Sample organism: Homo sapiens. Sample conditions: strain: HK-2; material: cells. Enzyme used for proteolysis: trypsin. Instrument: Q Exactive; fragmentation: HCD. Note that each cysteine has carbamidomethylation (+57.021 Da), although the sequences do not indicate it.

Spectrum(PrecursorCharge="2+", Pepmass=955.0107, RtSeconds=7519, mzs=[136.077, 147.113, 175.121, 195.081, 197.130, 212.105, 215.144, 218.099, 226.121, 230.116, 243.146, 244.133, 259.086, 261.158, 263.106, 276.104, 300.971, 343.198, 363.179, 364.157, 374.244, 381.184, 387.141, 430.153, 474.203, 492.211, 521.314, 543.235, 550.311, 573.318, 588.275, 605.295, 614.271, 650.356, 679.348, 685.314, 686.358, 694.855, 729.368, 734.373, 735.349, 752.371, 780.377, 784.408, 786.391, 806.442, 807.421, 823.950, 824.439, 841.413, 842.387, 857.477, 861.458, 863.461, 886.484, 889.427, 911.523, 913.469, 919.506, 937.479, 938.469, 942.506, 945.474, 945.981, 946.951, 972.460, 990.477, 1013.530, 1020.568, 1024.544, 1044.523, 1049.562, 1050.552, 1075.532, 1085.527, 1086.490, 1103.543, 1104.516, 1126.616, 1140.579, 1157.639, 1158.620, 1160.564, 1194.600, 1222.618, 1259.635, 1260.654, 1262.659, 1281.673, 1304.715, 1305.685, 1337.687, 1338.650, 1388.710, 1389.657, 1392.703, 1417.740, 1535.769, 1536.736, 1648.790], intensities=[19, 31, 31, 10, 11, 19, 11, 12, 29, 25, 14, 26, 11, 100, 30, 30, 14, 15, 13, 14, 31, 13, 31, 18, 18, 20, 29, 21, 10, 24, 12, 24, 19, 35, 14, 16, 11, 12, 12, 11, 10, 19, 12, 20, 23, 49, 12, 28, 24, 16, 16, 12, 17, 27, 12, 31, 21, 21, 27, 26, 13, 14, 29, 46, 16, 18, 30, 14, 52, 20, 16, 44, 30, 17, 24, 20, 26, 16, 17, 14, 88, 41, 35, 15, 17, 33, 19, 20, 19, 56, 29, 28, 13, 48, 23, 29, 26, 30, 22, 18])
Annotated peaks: 147.11 -> y1, 212.11 -> int(TQ-H2O), 230.12 -> int(TQ), 243.15 -> y2-H2O, 244.13 -> y2-NH3, 261.16 -> y2, 263.11 -> b2, 343.20 -> int(TQL), 364.16 -> b3, 374.24 -> y3, 474.20 -> b4-H2O, 492.21 -> b4, 521.31 -> y4, 588.28 -> b5-NH3, 605.30 -> b5, 650.36 -> y5, 694.86 -> b12++, 735.35 -> b6-NH3, 752.37 -> b6, 806.44 -> y7, 823.95 -> y14++, 889.43 -> b7, 945.98 -> prec-H2O++, 972.46 -> b8-H2O, 990.48 -> b8, 1020.57 -> y9, 1085.53 -> b9-H2O, 1103.54 -> b9, 1157.64 -> y10, 1160.56 -> b10, 1259.64 -> b11, 1304.72 -> y11, 1388.71 -> b12, 1535.77 -> b13
Ranked matches:
  FDTQLFHTIGVEFLNK (prob. 0.99)
Mods: none | Formula: C90H133N21O25 | Error: +15.0 ppm | Intensity explained: 46% | Cleavages seen: 14 of 15 | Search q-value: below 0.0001 | Source protein: Ras-related protein Rab-9A (RAB9A, P51151) | Position in protein: 32-47 | Protein's organism: Homo sapiens | Observed mass: 1908.007 Da